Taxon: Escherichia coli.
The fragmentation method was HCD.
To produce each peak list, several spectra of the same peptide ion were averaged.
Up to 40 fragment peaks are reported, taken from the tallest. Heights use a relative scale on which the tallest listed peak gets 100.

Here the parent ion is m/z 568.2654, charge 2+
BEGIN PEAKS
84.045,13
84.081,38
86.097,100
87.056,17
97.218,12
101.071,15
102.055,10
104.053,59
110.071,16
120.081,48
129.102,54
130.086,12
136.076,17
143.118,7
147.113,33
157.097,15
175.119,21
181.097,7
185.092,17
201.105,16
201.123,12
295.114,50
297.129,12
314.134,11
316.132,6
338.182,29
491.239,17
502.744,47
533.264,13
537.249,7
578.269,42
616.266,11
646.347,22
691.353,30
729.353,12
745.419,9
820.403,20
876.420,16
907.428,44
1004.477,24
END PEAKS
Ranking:
  MPSELSGGMAR (0.99)
PTMs: none
Chemical formula: C45H78N14O16S2
Intensity explained: 53%
Bonds covered: 7 of 10
From protein: Intermembrane phospholipid transport system ATP-binding protein MlaF (mlaF, P63386)
Protein positions: 141-151
Species: Escherichia coli
Residues whose order the peaks leave open: G7-A10
Matched peaks: y1 = 175.119 | y5 = 491.239 | y6 = 578.269 | y7 = 691.353 | y8 = 820.403 | y9 = 907.428 | y10 = 1004.477 | y10++ = 502.744 | b3 = 316.132 | a2 = 201.105 | internal PS-CO = 157.097 | internal PS = 185.092 | internal LS = 201.123 | internal PSE = 314.134 | E-H2O immonium = 84.045 | L/I immonium = 86.097 | E immonium = 102.055 | M immonium = 104.053